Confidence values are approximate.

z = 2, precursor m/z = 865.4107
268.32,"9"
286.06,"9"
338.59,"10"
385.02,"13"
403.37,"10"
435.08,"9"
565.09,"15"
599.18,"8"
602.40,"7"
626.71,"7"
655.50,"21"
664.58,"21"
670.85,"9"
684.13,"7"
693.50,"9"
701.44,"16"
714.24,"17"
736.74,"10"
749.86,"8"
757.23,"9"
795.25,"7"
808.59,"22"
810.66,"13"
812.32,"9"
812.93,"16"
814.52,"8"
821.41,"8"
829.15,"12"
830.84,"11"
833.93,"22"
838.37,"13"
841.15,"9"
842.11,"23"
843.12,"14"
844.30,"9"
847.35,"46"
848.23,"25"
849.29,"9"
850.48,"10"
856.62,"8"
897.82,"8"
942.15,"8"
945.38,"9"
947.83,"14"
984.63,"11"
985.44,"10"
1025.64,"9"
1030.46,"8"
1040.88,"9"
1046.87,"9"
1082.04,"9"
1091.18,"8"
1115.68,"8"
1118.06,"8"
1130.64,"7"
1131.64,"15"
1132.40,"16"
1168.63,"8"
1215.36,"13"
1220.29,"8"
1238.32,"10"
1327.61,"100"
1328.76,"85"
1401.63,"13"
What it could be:
1. DTSVPVFLSEYGC(+71.04)NK (prob. 70%)
Observed mass: 1728.807 Da
Annotated peaks: 403.37 -> b4; 435.08 -> y3; 599.18 -> b6; 655.50 -> y5; 664.58 -> y11²⁺; 714.24 -> y12²⁺; 856.62 -> precursor-H2O²⁺; 984.63 -> y8; 1131.64 -> y9; 1327.61 -> y11; 1328.76 -> y11 isotope

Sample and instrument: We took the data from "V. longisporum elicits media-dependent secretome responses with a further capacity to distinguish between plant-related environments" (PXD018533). Sample origin: Verticillium longisporum. Experimental condition: strain: Vl43; material: culture supernatant (exoproteome); medium: simulated xylem medium; time: 4 days in test medium after 4 days pre-culture. The proteins underwent trypsin digestion. Spectra from LTQ Orbitrap Velos, fragmentation method CID. Expect fragment mass errors of up to 0.5 m/z.